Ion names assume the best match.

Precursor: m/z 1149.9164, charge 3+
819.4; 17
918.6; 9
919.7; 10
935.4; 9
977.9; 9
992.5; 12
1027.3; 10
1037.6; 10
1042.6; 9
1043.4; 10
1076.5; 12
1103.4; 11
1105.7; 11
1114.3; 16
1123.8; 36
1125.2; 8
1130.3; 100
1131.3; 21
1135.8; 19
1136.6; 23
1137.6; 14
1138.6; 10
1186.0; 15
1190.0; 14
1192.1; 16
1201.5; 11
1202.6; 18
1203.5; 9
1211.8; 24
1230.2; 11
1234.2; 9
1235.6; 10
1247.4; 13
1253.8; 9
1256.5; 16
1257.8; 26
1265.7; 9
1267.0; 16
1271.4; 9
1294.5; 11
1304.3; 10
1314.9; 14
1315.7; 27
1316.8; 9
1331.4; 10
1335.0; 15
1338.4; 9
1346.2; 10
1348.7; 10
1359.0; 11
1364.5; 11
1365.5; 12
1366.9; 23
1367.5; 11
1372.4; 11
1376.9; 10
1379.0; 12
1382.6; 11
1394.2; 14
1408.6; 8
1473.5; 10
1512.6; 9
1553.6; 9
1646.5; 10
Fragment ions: y4 at 819.4; y5 +V at 918.6; y8 +WEM at 1364.5; y15^2 at 1123.8; b6 at 935.4; b7 +G at 992.5; b9 +PL at 1202.6; b16^2 at 1042.6; b17^2 +W at 1135.8; b19^2 +EM at 1265.7; b9+i at 1203.5
Leading candidate: (+229.16)-SYILTQGPLPNTC(+125.05)GHFWEMVWEQK(+229.16)
Chance of being right: 0.90
Close rivals: none
Modified residues: a TMT 6/10/11-plex tag on the N-terminus, N-ethylmaleimide on C13 and a TMT 6/10/11-plex tag on K24 | Precursor mass error: +2.2 ppm | Matched intensity: 17% | Protein's organism: Mus musculus | Stretches of unproven order: S1-Q6, P8-L9, P10-F16, E18-M19, W21-K24

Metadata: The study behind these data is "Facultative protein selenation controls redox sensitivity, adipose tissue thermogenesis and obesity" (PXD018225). Organism of origin: Mus musculus. Digestion was done with trypsin. Acquisition details: instrument LTQ Orbitrap Velos, fragmentation CID. Fragments were measured at unit resolution, so match them within 0.5 m/z.